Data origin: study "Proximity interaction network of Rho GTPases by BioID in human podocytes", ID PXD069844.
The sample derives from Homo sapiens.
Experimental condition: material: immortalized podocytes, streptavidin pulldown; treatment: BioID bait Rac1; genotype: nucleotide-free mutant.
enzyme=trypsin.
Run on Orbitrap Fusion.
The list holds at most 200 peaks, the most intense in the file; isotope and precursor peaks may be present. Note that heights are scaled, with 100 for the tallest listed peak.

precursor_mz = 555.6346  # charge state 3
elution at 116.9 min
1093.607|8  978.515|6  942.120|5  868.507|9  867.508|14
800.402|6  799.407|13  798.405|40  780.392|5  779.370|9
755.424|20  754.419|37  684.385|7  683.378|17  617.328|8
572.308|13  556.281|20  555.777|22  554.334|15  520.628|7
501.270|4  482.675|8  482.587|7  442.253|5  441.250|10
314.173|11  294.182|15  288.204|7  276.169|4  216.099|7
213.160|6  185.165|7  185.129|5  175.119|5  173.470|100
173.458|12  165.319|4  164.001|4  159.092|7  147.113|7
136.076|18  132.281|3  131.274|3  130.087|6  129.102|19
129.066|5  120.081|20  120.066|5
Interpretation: AGSLKDPEIAELFFK 99%
Calculated mass: 1663.8821 Da
Precursor error: -0.1 ppm
Cleavages seen: 9 of 14
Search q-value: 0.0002
Protein match: Serine/threonine-protein kinase TAO1 (TAOK1, Q7L7X3)
Protein positions: 7-21
Neutral mass: 1663.882 Da
Interpreted peaks:
b8 798.41
y6 754.42
y6 13C 755.42
Imm-F 120.08
y1-H2O 129.10
y5 683.38
y2 294.18
y7 867.51
b8 13C 799.41
b6 572.31
int. EIA 314.17
y3 441.25
y7 13C 868.51
y9 1093.61
b3 216.10
y5 13C 684.39
y1 147.11
y1-NH3 130.09
b8-H2O 780.39
y3 13C 442.25
int. IA 185.13
b2 129.07
y2-H2O 276.17